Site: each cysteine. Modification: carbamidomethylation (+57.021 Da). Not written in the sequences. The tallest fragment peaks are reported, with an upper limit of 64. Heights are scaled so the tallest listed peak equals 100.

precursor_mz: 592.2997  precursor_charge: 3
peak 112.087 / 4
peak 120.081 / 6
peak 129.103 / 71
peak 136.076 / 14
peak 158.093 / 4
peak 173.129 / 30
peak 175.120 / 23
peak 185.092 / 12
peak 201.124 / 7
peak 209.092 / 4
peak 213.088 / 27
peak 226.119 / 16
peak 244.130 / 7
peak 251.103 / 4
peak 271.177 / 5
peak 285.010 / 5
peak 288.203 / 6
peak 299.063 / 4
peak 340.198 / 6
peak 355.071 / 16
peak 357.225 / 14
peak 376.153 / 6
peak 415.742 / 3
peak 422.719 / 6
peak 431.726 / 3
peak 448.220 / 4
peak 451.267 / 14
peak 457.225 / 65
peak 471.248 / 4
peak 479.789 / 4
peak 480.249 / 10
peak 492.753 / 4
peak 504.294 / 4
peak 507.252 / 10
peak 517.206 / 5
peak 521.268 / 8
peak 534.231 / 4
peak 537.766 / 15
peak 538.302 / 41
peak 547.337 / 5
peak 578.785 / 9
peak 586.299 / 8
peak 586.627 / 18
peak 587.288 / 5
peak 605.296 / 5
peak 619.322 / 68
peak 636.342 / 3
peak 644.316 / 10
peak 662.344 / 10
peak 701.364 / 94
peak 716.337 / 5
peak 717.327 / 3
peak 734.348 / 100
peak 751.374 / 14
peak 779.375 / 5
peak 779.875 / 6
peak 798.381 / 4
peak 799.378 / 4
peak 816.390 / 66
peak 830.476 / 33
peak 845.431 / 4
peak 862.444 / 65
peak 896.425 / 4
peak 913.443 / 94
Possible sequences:
1. SLRFDDKPDYSYLR (confidence 99%)
Share of listed intensity explained: 79% | Backbone bonds with an ion: 12 of 13 | Order not fixed by the main ion series: S1-L2
Fragment matches:
peak 112.087 / 4 <imm(R-17)>
peak 120.081 / 6 <imm(F)>
peak 129.103 / 71 <n/a>
peak 136.076 / 14 <imm(Y)>
peak 158.093 / 4 <y1-17>
peak 173.129 / 30 <a2>
peak 175.120 / 23 <y1>
peak 185.092 / 12 <internal PD-28>
peak 201.124 / 7 <b2>
peak 209.092 / 4 <n/a>
peak 213.088 / 27 <internal PD>
peak 226.119 / 16 <n/a>
peak 244.130 / 7 <internal DK>
peak 251.103 / 4 <internal YS>
peak 271.177 / 5 <y2-17>
peak 285.010 / 5 <n/a>
peak 288.203 / 6 <y2>
peak 299.063 / 4 <n/a>
peak 340.198 / 6 <b3-17>
peak 355.071 / 16 <n/a>
peak 357.225 / 14 <b3>
peak 376.153 / 6 <internal PDY>
peak 415.742 / 3 <n/a>
peak 422.719 / 6 <b7-18(2+)>
peak 431.726 / 3 <b7(2+)>
peak 448.220 / 4 <y7-18(2+)>
peak 451.267 / 14 <y3>
peak 457.225 / 65 <y7(2+)>
peak 471.248 / 4 <b8-18(2+)>
peak 479.789 / 4 <n/a>
peak 480.249 / 10 <b8(2+)>
peak 492.753 / 4 <n/a>
peak 504.294 / 4 <b4>
peak 507.252 / 10 <n/a>
peak 517.206 / 5 <n/a>
peak 521.268 / 8 <y8(2+)>
peak 534.231 / 4 <internal RFDD>
peak 537.766 / 15 <b9(2+)>
peak 538.302 / 41 <y4>
peak 547.337 / 5 <n/a>
peak 578.785 / 9 <y9(2+)>
peak 586.299 / 8 <p-18(3+)>
peak 586.627 / 18 <p-17(3+)>
peak 587.288 / 5 <n/a>
peak 605.296 / 5 <n/a>
peak 619.322 / 68 <b5>
peak 636.342 / 3 <n/a>
peak 644.316 / 10 <n/a>
peak 662.344 / 10 <n/a>
peak 701.364 / 94 <y5>
peak 716.337 / 5 <b6-18>
peak 717.327 / 3 <b6-17>
peak 734.348 / 100 <b6>
peak 751.374 / 14 <n/a>
peak 779.375 / 5 <y12-17(2+)>
peak 779.875 / 6 <y12-17(2+) M+1>
peak 798.381 / 4 <y6-18>
peak 799.378 / 4 <n/a>
peak 816.390 / 66 <y6>
peak 830.476 / 33 <n/a>
peak 845.431 / 4 <n/a>
peak 862.444 / 65 <b7>
peak 896.425 / 4 <y7-17>
peak 913.443 / 94 <y7>

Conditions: The material is from Homo sapiens. Peptides were produced with trypsin as the protease. Frag. method: HCD.